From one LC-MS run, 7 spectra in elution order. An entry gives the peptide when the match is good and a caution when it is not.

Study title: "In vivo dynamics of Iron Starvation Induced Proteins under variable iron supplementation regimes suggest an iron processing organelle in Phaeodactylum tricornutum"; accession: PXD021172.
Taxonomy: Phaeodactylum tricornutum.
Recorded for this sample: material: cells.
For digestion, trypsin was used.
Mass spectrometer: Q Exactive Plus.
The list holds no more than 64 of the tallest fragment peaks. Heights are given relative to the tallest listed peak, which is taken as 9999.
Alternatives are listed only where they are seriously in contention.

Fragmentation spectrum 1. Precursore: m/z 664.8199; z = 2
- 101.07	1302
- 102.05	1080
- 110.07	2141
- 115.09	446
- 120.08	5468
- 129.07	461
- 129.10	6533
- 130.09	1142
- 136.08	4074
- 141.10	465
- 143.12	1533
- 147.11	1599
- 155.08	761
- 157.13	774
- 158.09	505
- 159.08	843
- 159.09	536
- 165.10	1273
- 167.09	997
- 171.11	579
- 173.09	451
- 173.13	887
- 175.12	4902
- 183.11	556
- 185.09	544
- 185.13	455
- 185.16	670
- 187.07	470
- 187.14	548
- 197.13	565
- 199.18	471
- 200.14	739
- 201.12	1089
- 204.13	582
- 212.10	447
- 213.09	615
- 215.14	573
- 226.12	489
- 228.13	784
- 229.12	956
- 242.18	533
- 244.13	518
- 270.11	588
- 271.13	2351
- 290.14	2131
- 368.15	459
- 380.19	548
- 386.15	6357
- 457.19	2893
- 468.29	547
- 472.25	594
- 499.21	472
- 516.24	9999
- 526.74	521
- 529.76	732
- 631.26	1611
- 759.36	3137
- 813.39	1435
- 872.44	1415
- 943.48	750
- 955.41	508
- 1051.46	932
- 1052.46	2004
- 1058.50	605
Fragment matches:
mz,ion
175.12,y1 +R
290.14,y2 +D
516.24,y4 +PE
631.26,y5 +D
759.36,y6 +K
380.19,y6^2
872.44,y7 +I
943.48,y8 +A
472.25,y8^2
1058.50,y9 +D
529.76,y9^2
271.13,b2 +(+27.99)-EL
386.15,b3 +D
457.19,b4 +A
813.39,b7 +IKD
158.09,y1-17
499.21,y4-17
368.15,b3-18
157.13,internal AI-28
159.08,internal DA-28
185.09,internal DP-28
185.13,internal AI
187.07,internal DA
201.12,internal LD-28
213.09,internal DP
229.12,internal LD
242.18,internal IK
244.13,internal KD
102.05,imm E
Assignment: (+27.99)-ELDAIKDPEDR
Reliability: 0.90
Error: -0.2 ppm | Share of listed intensity explained: 54% | Source protein: Carbonic anhydrase (CA, Q945G8) | Taxon: Phaeodactylum tricornutum

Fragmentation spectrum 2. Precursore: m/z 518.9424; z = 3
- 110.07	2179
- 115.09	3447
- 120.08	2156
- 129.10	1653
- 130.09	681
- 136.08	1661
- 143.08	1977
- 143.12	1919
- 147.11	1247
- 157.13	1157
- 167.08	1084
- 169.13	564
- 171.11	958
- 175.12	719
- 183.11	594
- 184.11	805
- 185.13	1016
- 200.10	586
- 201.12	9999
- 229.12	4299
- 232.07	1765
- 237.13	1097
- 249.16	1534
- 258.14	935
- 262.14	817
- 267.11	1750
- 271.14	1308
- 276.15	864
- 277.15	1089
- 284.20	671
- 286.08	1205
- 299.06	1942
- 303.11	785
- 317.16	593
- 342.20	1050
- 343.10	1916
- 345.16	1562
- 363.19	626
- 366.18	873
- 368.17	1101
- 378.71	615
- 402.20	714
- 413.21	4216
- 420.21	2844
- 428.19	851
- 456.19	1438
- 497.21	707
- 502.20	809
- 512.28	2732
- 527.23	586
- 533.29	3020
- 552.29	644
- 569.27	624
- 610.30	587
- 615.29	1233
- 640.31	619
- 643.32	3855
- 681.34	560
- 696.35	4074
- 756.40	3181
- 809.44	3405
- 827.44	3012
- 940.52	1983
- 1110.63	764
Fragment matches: none
Assignment: unknown

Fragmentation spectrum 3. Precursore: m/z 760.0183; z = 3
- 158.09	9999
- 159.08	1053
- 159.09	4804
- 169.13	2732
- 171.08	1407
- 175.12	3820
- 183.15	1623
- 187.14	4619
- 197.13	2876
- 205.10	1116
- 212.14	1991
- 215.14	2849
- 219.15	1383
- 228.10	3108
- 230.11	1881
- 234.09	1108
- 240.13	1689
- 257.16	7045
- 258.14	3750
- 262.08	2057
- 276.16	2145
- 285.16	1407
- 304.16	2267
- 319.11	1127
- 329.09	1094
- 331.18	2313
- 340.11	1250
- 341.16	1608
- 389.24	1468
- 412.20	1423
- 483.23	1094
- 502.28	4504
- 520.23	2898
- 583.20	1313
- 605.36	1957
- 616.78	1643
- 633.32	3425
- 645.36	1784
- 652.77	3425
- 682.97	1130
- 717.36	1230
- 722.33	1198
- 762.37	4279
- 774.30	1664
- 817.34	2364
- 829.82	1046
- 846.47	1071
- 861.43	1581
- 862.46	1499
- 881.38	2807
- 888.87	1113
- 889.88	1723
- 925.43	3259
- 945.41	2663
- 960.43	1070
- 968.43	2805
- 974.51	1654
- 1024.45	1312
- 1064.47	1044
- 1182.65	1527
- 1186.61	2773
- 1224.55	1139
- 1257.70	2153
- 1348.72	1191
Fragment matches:
mz,ion
276.16,y2 +EK
389.24,y3 +I
645.36,y5 +QQ
861.43,y7 +TD
974.51,y8 +L
1224.55,y10 +PD(+37.95)
968.43,y16^2
722.33,y18^3 +TQ
215.14,b2 +LT
258.14,y2-18
197.13,b2-18
187.14,a2
Assignment: LTQGC(+57.02)FSFLPDLTDQQIEK + a calcium ion in place of two protons (+37.947 Da) (site open)
Reliability: 0.40

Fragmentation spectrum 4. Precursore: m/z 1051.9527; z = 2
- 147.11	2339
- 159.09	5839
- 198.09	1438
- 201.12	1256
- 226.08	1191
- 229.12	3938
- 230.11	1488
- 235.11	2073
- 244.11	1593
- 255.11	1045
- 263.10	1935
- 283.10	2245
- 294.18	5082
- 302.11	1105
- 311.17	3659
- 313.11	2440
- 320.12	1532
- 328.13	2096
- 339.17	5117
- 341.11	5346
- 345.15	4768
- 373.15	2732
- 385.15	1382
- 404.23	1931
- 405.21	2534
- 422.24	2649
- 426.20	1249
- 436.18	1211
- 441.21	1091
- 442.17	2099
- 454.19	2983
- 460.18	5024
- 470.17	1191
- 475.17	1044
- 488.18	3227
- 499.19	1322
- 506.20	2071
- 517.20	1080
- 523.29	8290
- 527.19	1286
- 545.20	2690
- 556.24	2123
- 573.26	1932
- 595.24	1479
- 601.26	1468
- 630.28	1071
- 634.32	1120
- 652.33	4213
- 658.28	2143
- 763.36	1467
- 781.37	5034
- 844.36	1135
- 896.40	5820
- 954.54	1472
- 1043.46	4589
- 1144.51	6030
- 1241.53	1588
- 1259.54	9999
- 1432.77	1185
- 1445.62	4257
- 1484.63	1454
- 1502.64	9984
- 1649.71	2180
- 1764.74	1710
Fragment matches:
mz,ion
147.11,y1 +K
294.18,y2 +F
422.24,y3 +Q
523.29,y4 +T
652.33,y5 +E
781.37,y6 +E
896.40,y7 +D
1043.46,y8 +F
1144.51,y9 +T
1259.54,y10 +D
630.28,y10^2
1445.62,y11 +W
1502.64,y12 +G
1649.71,y13 +F
1764.74,y14 +D
226.08,b3 +N(-17.03)GA
339.17,b4 +I
454.19,b5 +D
601.26,b6 +F
658.28,b7 +G
844.36,b8 +W
404.23,y3-18
405.21,y3-17
634.32,y5-18
763.36,y6-18
1241.53,y10-18
1484.63,y12-18
436.18,b5-18
198.09,a3
311.17,a4
426.20,a5
573.26,a6
201.12,internal ID-28
229.12,internal ID
230.11,internal TQ
235.11,internal DF-28
244.11,internal GW
263.10,internal DF
302.11,internal WD
320.12,internal DFG
460.18,internal GWDT
506.20,internal DFGW
159.09,imm W
Assignment: N(-17.03)GAIDFGWDTFDEETQFK
Reliability: 0.70

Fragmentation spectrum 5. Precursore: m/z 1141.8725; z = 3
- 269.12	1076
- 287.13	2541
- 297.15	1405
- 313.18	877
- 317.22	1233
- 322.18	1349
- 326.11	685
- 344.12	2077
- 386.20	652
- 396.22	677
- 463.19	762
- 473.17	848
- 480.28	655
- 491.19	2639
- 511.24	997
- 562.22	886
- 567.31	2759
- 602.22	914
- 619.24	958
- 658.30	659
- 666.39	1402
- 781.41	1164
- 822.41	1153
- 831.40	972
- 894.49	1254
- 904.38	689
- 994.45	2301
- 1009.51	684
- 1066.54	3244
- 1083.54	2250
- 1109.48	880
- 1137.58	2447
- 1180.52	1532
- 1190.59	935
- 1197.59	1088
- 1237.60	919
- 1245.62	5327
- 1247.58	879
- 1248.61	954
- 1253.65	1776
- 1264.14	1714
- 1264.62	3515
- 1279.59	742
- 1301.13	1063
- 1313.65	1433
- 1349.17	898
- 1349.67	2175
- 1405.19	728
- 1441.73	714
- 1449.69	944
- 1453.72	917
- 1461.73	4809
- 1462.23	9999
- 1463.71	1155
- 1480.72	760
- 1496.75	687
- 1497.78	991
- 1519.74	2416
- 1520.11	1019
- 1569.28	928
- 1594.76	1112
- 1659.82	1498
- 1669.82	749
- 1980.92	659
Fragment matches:
mz,ion
317.22,y3 +GIK
480.28,y4 +Y
567.31,y5 +S
666.39,y6 +V
781.41,y7 +D
894.49,y8 +L
1009.51,y9 +D
1066.54,y10 +G
1137.58,y11 +A
1480.72,y14 +SQQ
1594.76,y15 +N
1980.92,y18 +AWE
344.12,b3 +(+57.02)-DGN
491.19,b4 +F
562.22,b5 +A
619.24,b6 +G
904.38,b9 +LDG
1248.61,y12-17
1463.71,y14-17
326.11,b3-18
473.17,b4-18
602.22,b6-17
463.19,a4
Assignment: (+57.02)-DGNFAGLDGLEPTVAWENSQQAGDLDVSYGIK
Reliability: 0.40
Alternative assignments: D(+57.02)GNFAGLDGLEPTVAWENSQQAGDLDVSYGIK 0.25

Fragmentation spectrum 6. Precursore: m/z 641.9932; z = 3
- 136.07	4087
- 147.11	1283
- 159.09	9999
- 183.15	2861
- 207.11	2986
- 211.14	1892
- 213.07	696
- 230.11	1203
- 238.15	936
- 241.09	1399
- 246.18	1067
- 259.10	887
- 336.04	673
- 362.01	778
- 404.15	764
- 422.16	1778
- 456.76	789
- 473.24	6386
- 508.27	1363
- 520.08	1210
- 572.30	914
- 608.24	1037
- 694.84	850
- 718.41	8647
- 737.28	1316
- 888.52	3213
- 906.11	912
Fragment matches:
mz,ion
147.11,y1 +K
246.18,y2 +V
508.27,y4 +FD
718.41,y6 +PL
888.52,y8 +GL
259.10,b2 +(+57.02)-NS
422.16,b3 +Y
608.24,b4 +W
737.28,b5 +E
241.09,b2-18
404.15,b3-18
183.15,internal LP-28
211.14,internal LP
473.24,internal PLFD
572.30,internal PLFDV
136.07,imm Y
159.09,imm W
Assignment: (+57.02)-NSYWELWGLPLFDVK
Reliability: 0.75

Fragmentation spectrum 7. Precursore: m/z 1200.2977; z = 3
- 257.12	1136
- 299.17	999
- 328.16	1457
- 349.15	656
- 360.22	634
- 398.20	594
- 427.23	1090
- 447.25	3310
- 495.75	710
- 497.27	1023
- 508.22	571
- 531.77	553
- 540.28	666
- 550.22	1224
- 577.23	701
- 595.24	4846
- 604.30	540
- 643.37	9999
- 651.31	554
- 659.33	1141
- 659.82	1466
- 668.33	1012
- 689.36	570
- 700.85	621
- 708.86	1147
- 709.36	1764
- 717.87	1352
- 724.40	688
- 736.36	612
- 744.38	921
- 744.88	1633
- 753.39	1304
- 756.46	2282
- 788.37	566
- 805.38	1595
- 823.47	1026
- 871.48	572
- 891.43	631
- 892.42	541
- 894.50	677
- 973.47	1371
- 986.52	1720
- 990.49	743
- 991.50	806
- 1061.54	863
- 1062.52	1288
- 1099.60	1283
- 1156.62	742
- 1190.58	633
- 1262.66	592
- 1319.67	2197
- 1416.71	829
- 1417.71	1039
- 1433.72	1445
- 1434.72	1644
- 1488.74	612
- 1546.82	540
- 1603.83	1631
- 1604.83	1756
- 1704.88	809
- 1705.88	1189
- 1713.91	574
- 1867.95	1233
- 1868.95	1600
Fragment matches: none
Assignment: unassigned